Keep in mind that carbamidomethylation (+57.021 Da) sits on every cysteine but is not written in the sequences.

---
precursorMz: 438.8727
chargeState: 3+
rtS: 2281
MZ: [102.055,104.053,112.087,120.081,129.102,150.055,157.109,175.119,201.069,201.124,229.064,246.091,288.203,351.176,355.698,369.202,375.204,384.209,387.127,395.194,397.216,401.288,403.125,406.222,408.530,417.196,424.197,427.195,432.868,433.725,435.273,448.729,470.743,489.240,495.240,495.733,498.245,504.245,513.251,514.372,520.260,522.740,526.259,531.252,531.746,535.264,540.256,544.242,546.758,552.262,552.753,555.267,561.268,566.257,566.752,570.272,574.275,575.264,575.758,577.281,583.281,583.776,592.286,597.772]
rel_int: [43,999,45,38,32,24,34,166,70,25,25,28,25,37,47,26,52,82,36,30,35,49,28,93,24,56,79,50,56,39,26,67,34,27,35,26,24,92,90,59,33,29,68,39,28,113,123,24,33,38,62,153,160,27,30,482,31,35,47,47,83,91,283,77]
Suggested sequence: unidentified

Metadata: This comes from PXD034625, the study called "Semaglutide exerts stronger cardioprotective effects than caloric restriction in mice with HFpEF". Source species: Mus musculus. Recorded for this sample: material: blood plasma. Digestion enzyme: trypsin. The data were collected using HCD fragmentation.